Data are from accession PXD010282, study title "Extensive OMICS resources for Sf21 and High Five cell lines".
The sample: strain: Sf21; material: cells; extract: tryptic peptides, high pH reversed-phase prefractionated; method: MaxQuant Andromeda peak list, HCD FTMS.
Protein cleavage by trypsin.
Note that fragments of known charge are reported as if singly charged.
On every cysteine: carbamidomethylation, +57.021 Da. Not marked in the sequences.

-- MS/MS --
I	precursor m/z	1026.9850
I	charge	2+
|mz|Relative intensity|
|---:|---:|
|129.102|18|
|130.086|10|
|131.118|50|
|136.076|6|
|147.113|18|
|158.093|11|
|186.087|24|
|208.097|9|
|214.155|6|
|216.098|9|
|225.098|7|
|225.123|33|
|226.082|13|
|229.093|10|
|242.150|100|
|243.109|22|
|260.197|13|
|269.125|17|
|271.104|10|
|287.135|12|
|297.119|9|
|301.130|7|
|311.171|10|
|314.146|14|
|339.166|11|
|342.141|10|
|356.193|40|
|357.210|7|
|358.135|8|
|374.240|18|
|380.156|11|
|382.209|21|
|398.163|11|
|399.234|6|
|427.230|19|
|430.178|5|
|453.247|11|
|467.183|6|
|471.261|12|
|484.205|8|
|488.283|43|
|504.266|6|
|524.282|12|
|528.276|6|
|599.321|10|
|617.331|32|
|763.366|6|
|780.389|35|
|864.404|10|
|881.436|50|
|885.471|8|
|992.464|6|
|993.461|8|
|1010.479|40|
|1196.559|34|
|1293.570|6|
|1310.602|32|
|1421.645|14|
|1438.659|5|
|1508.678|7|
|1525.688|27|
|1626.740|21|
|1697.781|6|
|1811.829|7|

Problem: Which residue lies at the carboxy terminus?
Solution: Lysine (K)

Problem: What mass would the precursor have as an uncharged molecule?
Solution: Neutral mass: 2051.955 Da; formula: (m/z − 1.00728) × 2.

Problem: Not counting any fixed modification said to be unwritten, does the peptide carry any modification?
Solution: No modifications to list.

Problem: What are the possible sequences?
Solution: LQNATSQNWETYENNLK, probability 0.99

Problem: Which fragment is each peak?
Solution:
y1-18	129.102
y1-17	130.086
imm(Y)	136.076
y1	147.113
internal NA-28	158.093
internal NA	186.087
a2	214.155
internal SQ	216.098
b2-17	225.123
internal NN	229.093
b2	242.150
internal QN	243.109
y2	260.197
internal NAT-18	269.125
internal NAT	287.135
internal NW	301.130
internal QNA	314.146
b3-17	339.166
b3	356.193
y3-17	357.210
internal ENN	358.135
y3	374.240
a4	399.234
b4	427.230
y4-17	471.261
y4	488.283
b5	528.276
y5	617.331
y6-17	763.366
y6	780.389
y7-17	864.404
y7	881.436
y8-18	992.464
y8-17	993.461
y8	1010.479
y9	1196.559
y10-17	1293.570
y10	1310.602
y11-17	1421.645
y11	1438.659
y12-17	1508.678
y12	1525.688
y13	1626.740
y14	1697.781
y15	1811.829

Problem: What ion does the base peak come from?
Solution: You are looking at b2 at m/z 242.150, which corresponds to the first 2 residues (LQ), charge 1+.

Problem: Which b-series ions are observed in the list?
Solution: b2, b3, b4 and b5.

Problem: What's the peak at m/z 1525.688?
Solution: mz=1525.688; ion=y12; description=the last 12 residues (SQNWETYENNLK), charge 1+